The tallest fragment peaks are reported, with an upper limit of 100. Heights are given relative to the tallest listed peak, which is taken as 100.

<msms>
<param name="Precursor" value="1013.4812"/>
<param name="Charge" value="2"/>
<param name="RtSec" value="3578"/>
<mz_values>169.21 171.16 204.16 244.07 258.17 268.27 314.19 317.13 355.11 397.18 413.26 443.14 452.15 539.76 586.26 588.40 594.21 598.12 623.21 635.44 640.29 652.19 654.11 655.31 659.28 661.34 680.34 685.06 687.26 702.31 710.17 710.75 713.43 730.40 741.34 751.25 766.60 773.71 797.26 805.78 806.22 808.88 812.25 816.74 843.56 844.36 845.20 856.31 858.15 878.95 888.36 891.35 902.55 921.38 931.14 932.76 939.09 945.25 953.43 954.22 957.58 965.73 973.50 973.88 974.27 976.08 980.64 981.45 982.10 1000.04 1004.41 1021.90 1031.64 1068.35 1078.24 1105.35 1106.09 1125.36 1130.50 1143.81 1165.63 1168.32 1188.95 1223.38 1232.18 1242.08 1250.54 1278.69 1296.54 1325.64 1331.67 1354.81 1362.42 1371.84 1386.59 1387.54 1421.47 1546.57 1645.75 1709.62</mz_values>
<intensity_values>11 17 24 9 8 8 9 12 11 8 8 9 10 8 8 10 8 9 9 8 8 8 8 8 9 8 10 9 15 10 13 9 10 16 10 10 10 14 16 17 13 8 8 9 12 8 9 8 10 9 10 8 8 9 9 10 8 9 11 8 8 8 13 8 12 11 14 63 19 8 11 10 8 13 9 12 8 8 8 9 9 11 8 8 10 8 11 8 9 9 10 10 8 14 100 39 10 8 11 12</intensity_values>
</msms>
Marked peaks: [(204.16, "y(2)+"), (317.13, "y(3)+"), (730.40, "y(7)+"), (244.07, "b(2)+"), (659.28, "b(6)+"), (806.22, "b(7)+"), (921.38, "b(8)+"), (1068.35, "b(9)+"), (1296.54, "b(11)+"), (1709.62, "b(15)+"), (812.25, "y(8)-NH3+"), (1004.41, "prec-H2O++")]
Candidate peptides: {"SRSNVDM[+15.9949]DFEVENAVLGK": "99%"}
Mods: oxidation on M7; Chemical formula: C84H136N24O32S; Calculated monoisotopic mass: 2024.9473 Da; Precursor error: +0.3 ppm; Matched intensity: 12%; Backbone bonds with an ion: 8 of 17; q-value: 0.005; Protein's organism: Homo sapiens

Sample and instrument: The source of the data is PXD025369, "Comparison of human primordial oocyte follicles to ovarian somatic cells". The sample was obtained from Homo sapiens. Recorded for this sample: clinical group: ovarian surgery patients. The digestion used trypsin. How were the spectra acquired? On Orbitrap Eclipse, using HCD. Fragment m/z values are accurate only to about 0.5.